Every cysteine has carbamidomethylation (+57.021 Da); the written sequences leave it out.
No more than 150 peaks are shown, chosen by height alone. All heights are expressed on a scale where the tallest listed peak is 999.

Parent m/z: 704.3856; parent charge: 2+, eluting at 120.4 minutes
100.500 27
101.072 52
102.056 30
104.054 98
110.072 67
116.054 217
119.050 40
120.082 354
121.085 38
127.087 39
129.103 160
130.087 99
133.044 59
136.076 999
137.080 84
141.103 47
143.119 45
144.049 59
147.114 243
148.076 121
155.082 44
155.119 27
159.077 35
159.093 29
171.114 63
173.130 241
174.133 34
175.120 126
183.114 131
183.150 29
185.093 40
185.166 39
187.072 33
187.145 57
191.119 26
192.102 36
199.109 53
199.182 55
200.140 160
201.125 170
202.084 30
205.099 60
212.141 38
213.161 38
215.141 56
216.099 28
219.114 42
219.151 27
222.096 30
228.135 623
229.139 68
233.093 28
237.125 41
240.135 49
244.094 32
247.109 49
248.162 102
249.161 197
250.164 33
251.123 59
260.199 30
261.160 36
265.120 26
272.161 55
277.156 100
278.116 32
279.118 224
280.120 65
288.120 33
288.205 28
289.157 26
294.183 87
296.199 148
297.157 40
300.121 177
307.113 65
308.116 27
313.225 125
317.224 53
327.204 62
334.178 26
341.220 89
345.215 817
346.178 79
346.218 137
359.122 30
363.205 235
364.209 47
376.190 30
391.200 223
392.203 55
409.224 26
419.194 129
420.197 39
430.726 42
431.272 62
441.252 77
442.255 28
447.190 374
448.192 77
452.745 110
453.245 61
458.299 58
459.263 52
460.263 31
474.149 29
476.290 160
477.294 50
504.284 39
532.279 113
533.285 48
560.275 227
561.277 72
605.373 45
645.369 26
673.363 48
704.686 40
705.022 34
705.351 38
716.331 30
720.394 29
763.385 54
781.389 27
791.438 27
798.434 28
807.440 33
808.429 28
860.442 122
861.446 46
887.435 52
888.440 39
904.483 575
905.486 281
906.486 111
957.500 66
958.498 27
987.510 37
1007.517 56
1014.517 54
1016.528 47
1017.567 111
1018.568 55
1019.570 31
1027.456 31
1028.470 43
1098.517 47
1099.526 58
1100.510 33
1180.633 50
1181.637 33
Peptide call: GGLYLPSDFIPTK
Est. probability: 0.99
Modified residues: none | Cleavages seen: 9 of 12 | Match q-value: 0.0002 | Protein: Ethionine resistance-conferring protein 1 (CAALFM_C703590CA, Q59R29) | Species: Candida albicans | Neutral mass: 1406.757 Da | Residues the ladder does not order: G1-L3, P6-S7
Explained peaks: 136.08 is immonium Y, 345.22 is y3+, 228.14 is b3+, 904.48 is y8+, 447.19 is int PSDF, 120.08 is immonium F, 905.49 is y8+ isotope, 147.11 is y1+, 363.21 is a4+, 560.28 is int PSDFI, 391.20 is b4+, 249.16 is int LY-CO, 300.12 is int PSD, 200.14 is a3+, 129.10 is y1-H2O+, 476.29 is a5+, 346.22 is y3+ isotope, 906.49 is y8+ 2nd isotope, 1017.57 is y9+, 452.75 is y8++, 248.16 is y2+, 277.16 is int LY, 130.09 is y1-NH3+, 137.08 is immonium Y isotope, 448.19 is int PSDF isotope, 561.28 is int PSDFI isotope, 229.14 is b3+ isotope, 171.11 is int GL, 327.20 is y3-H2O+, 453.25 is y8++ isotope, 458.30 is y4+, 1018.57 is y9+ isotope, 392.20 is b4+ isotope, 199.11 is int PT, 459.26 is int FIPT, 1180.63 is y10+, 477.29 is a5+ isotope, 364.21 is a4+ isotope, 143.12 is int GL-CO, 605.37 is y5+, 185.09 is int PS, 504.28 is b5+, 121.09 is immonium F isotope, 261.16 is int FI, 1181.64 is y10+ isotope, 250.16 is int LY-CO isotope, 460.26 is int FIPT isotope, 1019.57 is y9+ 2nd isotope, 376.19 is int DFI, 720.39 is y6+, 334.18 is int GLY

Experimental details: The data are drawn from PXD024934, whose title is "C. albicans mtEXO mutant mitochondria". The biological material was derived from Candida albicans. Sample conditions: material: isolated mitochondria; extract: FASP trypsin digest. Digested with trypsin. Instrument: LTQ Orbitrap Elite, HCD.